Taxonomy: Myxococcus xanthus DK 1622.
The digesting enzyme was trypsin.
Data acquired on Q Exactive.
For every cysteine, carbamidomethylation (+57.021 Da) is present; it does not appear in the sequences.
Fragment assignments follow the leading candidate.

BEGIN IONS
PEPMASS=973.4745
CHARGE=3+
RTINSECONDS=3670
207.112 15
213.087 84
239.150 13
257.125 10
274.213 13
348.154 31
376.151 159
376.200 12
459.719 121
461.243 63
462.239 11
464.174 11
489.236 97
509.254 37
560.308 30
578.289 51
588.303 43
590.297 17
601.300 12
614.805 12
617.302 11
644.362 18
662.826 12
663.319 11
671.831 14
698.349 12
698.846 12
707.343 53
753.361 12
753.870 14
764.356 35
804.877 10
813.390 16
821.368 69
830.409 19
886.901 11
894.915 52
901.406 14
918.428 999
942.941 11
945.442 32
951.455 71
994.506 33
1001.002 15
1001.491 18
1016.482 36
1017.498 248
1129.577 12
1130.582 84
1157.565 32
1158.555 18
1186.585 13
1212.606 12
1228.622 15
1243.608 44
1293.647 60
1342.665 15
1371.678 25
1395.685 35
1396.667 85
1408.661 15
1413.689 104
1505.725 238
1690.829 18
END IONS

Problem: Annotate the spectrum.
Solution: 213.087 is internal PD; 239.150 is b2-18; 257.125 is internal AGGA; 376.151 is internal PDY; 459.719 is y9^2; 462.239 is b8^2; 489.236 is b9-17^2; 509.254 is y10^2; 578.289 is y5; 588.303 is internal PDYIV; 601.300 is internal PDVFAA; 614.805 is b11^2; 662.826 is b13-18^2; 663.319 is b13-17^2; 671.831 is b13^2; 698.349 is b14-18^2; 698.846 is b14-17^2; 707.343 is y6; 753.361 is y14^2; 764.356 is y7; 804.877 is b16-17^2; 813.390 is b16^2; 821.368 is y8; 894.915 is b17^2; 901.406 is y9-17; 918.428 is y9; 942.941 is b18-17^2; 951.455 is b18^2; 994.506 is b9; 1001.002 is b19^2; 1017.498 is y10; 1129.577 is a10; 1130.582 is y11; 1157.565 is b10; 1228.622 is b11; 1293.647 is y12; 1342.665 is b13; 1395.685 is y27^2; 1396.667 is b14-17; 1408.661 is y13; 1413.689 is b14; 1505.725 is y14; 1690.829 is y17

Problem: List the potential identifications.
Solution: QKHPDVFAAYAGGAPDYIVPGGESTSQR
ID confidence: 99%
Other candidates: none found

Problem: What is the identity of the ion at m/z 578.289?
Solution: The peak at m/z 578.289 comes from y5, that is, the last 5 residues (STSQR), charge 1+.

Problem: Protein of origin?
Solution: Alpha-ribazole-5'-phosphate phosphatase (cobC, Q1D982), residues 99 to 126.